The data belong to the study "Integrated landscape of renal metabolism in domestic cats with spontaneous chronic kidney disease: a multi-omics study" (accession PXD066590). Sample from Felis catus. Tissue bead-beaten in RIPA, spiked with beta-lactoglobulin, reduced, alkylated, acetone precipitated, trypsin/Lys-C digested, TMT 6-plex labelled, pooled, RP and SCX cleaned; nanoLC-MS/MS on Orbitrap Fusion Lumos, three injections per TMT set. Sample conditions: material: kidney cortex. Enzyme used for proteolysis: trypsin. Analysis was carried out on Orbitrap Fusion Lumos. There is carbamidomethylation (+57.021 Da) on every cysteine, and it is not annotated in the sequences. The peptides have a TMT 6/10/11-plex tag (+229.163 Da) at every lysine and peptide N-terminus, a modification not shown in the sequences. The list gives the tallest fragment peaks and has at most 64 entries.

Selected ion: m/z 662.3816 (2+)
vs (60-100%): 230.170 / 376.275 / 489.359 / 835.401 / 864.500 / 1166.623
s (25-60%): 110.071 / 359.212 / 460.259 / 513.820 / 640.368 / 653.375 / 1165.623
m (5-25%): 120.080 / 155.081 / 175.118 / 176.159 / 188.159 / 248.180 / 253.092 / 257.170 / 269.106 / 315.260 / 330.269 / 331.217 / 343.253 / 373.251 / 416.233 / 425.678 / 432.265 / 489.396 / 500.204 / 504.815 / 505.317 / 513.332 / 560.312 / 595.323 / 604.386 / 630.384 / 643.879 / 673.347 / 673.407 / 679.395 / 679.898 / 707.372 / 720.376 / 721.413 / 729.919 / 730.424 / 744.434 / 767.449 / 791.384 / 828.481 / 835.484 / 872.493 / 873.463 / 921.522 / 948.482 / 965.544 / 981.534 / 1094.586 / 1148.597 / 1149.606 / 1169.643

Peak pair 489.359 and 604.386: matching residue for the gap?
The step is 115.027; aspartate (D) has residue mass 115.027 and matches it.

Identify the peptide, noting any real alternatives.
* ETPYDIK (confidence 0.99)

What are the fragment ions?
m/z 230.170: intact tag
m/z 331.217: a1
m/z 359.212: b1
m/z 376.275: y1
m/z 432.265: a2
m/z 460.259: b2
m/z 489.359: y2
m/z 604.386: y3
m/z 653.375: p-H2O++
m/z 720.376: b4
m/z 767.449: y4
m/z 835.401: b5
m/z 864.500: y5
m/z 948.482: b6
m/z 965.544: y6

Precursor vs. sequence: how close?
Compared with the calculated m/z (662.3817), the error amounts to -0.1 ppm.

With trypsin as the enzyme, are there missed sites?
There are none.

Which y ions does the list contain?
y1, y2, y3, y4, y5 and y6.